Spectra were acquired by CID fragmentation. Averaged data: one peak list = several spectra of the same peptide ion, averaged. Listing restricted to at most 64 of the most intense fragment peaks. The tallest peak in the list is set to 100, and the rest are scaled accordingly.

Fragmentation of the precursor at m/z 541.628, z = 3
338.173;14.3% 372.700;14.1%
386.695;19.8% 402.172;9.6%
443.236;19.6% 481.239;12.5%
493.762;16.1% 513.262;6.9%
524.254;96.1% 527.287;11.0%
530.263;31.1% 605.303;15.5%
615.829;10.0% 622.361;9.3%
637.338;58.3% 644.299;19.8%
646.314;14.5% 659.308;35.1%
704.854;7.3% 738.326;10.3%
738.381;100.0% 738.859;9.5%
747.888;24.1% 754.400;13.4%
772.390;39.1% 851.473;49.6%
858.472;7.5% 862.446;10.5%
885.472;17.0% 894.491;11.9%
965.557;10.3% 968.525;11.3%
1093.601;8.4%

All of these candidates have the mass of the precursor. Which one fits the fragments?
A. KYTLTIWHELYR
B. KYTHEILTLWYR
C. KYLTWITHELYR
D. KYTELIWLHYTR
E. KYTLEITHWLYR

Best fit: B

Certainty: very strong, 99%
Fragment matches:
ion	m/z
y2	338.173
b6^2+	386.695
int(YTH)	402.172
b7^2+	443.236
int(THEI)	481.239
b8^2+	493.762
y3	524.254
b4	530.263
y9^2+	615.829
y4	637.338
b5	659.308
y5	738.381
y11-H2O^2+	738.859
y11^2+	747.888
b6	772.390
y6	851.473
b7	885.472
b8-H2O	968.525
y8	1093.601